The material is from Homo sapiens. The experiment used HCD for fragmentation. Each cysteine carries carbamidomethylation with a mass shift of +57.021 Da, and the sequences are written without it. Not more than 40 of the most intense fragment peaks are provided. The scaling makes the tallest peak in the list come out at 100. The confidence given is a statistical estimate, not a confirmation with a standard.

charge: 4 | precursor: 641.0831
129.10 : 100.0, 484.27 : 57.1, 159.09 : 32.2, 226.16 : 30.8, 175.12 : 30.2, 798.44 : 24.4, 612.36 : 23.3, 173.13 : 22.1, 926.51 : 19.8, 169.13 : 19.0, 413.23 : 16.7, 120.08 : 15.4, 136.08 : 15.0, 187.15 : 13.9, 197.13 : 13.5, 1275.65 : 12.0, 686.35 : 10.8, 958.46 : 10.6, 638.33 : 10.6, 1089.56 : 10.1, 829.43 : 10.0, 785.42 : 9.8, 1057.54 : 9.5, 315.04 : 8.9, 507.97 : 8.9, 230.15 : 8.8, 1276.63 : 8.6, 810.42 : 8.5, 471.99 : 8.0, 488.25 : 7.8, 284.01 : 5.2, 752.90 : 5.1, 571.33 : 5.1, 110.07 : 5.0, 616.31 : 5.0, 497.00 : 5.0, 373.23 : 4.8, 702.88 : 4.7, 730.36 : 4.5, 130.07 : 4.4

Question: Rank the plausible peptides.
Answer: VPKFDQNLDTKWYQWKATHR (near certain, 99%)

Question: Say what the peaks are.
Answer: 110.07 is imm. H | 120.08 is imm. F | 136.08 is imm. Y | 159.09 is imm. W | 169.13 is a2 | 175.12 is y1 | 197.13 is b2 | 226.16 is internal PK | 230.15 is internal TK | 373.23 is internal PKF | 413.23 is y3 | 484.27 is y4 | 488.25 is internal PKFD | 612.36 is y5 | 616.31 is internal PKFDQ | 638.33 is y9 2+ | 730.36 is internal PKFDQN | 752.90 is y11 2+ | 798.44 is y6 | 810.42 is y12 2+ | 829.43 is b7 | 926.51 is y7 | 1057.54 is b9 | 1089.56 is y8 | 1275.65 is y9